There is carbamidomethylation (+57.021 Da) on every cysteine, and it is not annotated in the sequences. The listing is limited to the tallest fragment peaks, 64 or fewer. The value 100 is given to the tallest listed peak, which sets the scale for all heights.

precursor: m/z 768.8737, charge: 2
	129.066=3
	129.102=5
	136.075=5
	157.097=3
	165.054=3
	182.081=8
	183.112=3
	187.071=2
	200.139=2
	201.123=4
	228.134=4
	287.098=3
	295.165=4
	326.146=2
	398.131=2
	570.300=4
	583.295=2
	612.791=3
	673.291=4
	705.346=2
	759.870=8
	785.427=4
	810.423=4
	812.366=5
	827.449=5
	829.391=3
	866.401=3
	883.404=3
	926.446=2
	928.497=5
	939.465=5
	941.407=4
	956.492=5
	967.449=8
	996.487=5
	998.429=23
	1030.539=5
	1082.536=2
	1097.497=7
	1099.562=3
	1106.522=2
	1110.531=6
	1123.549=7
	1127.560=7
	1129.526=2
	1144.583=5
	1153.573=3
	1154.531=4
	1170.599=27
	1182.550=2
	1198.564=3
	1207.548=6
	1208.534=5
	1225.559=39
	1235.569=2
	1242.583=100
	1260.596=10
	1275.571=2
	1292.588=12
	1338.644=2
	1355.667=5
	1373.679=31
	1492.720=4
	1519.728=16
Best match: AGVGERTREGNDLY
Assignment confidence: very high
Lower-ranked matches: none in contention
Mods: none
Elemental formula: C63H101N21O24
Cleavages seen: 10 of 13
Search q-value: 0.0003
Measured neutral mass: 1535.733 Da
Stretches of unproven order: A1-G2, G4-E5, G10-N11
Peak labels: 129.066 [b_2] | 129.102 [int GV-CO] | 136.075 [imm Y] | 157.097 [int GV] | 182.081 [y_1] | 187.071 [int GE] | 200.139 [a_3] | 228.134 [b_3] | 287.098 [int GND] | 295.165 [y_2] | 570.300 [b_6] | 612.791 [b_12-H2O++] | 759.870 [precursor-H2O++] | 810.423 [b_8-NH3] | 827.449 [b_8] | 866.401 [y_7] | 928.497 [a_9] | 939.465 [b_9-NH3] | 956.492 [b_9] | 967.449 [y_8] | 996.487 [b_10-NH3] | 1099.562 [a_11] | 1106.522 [y_9-NH3] | 1110.531 [b_11-NH3] | 1123.549 [y_9] | 1127.560 [b_11] | 1225.559 [b_12-NH3] | 1235.569 [y_10-NH3] | 1242.583 [b_12] | 1292.588 [y_11-NH3] | 1338.644 [b_13-NH3] | 1355.667 [b_13]

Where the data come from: The sample material stems from Caenorhabditis elegans. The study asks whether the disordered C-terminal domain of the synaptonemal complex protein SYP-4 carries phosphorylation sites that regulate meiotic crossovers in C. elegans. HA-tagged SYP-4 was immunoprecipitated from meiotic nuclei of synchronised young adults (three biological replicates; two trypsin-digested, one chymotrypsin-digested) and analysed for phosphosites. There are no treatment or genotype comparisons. Experimental condition: strain: syp-4::ha(ie29); gfp::cosa-1(meIs8); genotype: HA-tagged SYP-4, GFP-tagged COSA-1; material: meiotic nuclei from germline; time: young adult (48 hours after L1); medium: peptone-enriched nematode growth medium with E. coli OP50; treatment: bait: anti-HA antibody (SYP-4::HA); extract: anti-HA immunoprecipitation, in-gel digestion. Proteolysis was carried out with chymotrypsin.